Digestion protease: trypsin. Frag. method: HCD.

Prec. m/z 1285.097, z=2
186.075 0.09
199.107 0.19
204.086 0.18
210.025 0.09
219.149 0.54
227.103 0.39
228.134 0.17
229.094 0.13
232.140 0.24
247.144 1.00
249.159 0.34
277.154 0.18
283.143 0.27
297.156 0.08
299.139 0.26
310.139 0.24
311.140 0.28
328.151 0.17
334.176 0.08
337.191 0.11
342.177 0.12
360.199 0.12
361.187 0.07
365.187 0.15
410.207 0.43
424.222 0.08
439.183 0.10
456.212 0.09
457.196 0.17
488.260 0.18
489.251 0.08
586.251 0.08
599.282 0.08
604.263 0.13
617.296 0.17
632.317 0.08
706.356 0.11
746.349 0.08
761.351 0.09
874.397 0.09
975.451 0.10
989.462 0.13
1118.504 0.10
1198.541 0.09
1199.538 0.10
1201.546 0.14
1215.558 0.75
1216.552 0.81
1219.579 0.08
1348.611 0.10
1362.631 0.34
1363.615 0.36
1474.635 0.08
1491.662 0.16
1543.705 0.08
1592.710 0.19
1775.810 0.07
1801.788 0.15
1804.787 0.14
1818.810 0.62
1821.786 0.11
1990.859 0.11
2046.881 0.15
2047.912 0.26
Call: VFYLGGNPETEFPE[Methyl]TQEEQQGR, probability 85% or other, probability 15%
Modifications: methylation on E14 | Formula: C113H165N29O40 | Calculated monoisotopic mass: 2568.1769 Da | Share of listed intensity explained: 75%
Ion assignments: 232.14 (y2), 360.20 (y3), 488.26 (y4), 617.30 (y5), 746.35 (y6), 874.40 (y7), 975.45 (y8), 1118.50 (y9), 1215.56 (y10), 1362.63 (y11), 1491.66 (y12), 1592.71 (y13), 1818.81 (y15), 2046.88 (y18), 247.14 (b2), 410.21 (b3), 599.28 (y5-H2O), 1198.54 (y10-NH3), 1474.64 (y12-NH3), 1801.79 (y15-NH3), 219.15 (a2), 199.11 (int PE-CO), 227.10 (int PE), 228.13 (int LGG), 229.09 (int GGN), 249.16 (int YL-CO), 277.15 (int YL), 283.14 (int FY-CO), 310.14 (int PET-H2O), 311.14 (int FY), 328.15 (int PET), 334.18 (int YLG), 342.18 (int LGGN), 424.22 (int FYL), 457.20 (int PETE), 604.26 (int PETEF), 1199.54 (y10-NH3 isotope), 1216.55 (y10 isotope)